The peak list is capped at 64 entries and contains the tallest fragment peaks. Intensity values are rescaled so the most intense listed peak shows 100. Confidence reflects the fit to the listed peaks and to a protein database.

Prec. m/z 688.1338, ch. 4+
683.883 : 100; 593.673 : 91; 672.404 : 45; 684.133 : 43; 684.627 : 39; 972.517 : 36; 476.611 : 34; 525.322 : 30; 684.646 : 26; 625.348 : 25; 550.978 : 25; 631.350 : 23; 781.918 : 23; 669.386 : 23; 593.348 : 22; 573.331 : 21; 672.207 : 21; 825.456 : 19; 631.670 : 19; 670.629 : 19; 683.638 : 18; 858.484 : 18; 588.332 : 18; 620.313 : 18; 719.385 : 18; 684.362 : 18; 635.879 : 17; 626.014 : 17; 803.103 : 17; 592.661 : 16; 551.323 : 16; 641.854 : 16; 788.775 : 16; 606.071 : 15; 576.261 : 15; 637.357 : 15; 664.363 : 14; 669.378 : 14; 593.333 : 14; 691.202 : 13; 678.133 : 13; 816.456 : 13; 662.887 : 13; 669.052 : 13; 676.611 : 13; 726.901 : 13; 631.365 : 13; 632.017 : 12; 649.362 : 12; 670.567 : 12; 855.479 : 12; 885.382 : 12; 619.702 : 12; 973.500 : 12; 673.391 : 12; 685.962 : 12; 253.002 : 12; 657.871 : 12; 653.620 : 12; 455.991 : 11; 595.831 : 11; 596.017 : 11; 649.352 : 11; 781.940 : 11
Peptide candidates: {"VAKQRIRMANEKHSKNITQRGNVA": "good, 90%"}
PTMs: none | Formula: C114H201N43O34S | Calculated monoisotopic mass: 2748.5042 Da | Precursor mass error: +0.7 ppm | Share of listed intensity explained: 28% | Backbone bonds with an ion: 7 of 23 | Precursor neutral mass: 2748.506 Da | Order taken from the database: V1-E11, K12-H13, T18-G21, N22-A24
Labelled peaks: {"b15+++": 593.33, "b16+++": 631.35, "b11++": 649.36, "b17+++": 669.05, "b17+++ isotope": 669.39, "precursor-H2O++++": 683.64, "precursor-NH3++++": 683.88, "precursor-NH3++++ isotope": 684.13, "y13++": 726.90, "b13++": 781.94, "b21+++": 816.46, "b14++": 825.46, "y8": 858.48, "y9": 972.52}

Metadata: The material is from Mus musculus. The sample: material: liver; extract: endogenous peptide extract. A protease was not used on the sample before the peptides were measured. Instrument of acquisition: timsTOF HT.